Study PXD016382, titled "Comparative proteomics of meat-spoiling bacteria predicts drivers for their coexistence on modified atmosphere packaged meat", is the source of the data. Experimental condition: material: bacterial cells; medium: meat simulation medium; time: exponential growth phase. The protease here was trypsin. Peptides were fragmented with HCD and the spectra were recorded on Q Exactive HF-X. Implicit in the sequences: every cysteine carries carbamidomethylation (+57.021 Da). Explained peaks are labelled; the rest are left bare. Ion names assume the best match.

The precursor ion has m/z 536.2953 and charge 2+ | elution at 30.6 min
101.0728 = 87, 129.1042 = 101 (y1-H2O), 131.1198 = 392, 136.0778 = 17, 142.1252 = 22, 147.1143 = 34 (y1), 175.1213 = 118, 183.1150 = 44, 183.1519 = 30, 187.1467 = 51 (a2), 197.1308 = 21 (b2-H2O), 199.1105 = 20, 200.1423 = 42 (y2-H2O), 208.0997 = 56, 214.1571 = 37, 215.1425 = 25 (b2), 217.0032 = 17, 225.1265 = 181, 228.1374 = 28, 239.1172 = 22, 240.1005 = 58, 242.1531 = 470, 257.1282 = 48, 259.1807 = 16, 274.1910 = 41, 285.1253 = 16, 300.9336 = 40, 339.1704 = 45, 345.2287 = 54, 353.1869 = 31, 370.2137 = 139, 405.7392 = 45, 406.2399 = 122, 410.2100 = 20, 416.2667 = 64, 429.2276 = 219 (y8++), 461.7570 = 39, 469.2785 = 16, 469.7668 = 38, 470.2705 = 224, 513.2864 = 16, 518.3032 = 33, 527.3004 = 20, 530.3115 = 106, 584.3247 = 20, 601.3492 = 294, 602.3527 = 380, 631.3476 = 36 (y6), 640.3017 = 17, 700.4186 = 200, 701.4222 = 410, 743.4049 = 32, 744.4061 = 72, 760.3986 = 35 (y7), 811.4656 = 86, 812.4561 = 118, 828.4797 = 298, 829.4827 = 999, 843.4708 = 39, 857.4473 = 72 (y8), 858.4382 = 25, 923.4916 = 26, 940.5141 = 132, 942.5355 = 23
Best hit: LTPEEANVAK
Match confidence: good, 90%
Mods: none
Precursor error: +14.2 ppm
Share of listed intensity explained: 10%
Cleavages seen: 4 of 9
Protein match: PBP1A family penicillin-binding protein (RAK27_15570, A0AAW9JZI9)
Residues: 268-277
Observed mass: 1070.576 Da
Stretches of unproven order: L1-T2, E5-A9
Likely also present: LQQVANAAVR [z=2] - y1 175.1213, b2 242.1531, y2 274.1910, y3 345.2287, b3 370.2137, y4 416.2667, y5 530.3115, y6 601.3492, y7 700.4186, y8 828.4797